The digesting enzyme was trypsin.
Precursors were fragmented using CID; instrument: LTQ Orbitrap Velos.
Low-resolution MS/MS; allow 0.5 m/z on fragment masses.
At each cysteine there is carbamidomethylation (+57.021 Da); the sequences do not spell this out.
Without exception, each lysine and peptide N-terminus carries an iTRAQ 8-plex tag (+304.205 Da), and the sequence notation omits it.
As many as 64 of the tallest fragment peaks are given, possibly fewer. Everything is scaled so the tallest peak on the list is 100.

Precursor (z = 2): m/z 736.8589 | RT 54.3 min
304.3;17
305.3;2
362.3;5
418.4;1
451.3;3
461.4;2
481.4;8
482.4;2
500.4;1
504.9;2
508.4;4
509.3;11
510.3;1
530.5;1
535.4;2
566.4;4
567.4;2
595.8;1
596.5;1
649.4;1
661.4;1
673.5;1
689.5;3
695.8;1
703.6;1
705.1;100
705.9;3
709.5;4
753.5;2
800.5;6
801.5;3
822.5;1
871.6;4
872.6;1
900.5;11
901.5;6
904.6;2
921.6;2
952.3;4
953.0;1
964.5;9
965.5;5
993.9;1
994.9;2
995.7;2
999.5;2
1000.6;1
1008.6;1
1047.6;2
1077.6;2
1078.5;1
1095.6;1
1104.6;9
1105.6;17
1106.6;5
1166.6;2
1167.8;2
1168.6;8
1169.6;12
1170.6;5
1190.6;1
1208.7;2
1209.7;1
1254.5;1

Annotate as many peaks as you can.
304.3 [y2], 362.3 [b1], 481.4 [a2], 509.3 [b2], 510.3 [b2 isotope], 566.4 [y4], 964.5 [y8], 965.5 [y8 isotope], 1169.6 [b8], 1170.6 [b8 isotope]

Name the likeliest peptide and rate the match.
GFPM[Oxidation]PGFDER
Chance of being right: 98%

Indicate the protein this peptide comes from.
Serine hydroxymethyltransferase (Shmt2, A6HQW0, Rattus norvegicus), residues 512 to 521.

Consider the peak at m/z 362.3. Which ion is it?
What appears at m/z 362.3 is b1, namely the first residue (G), charge 1+.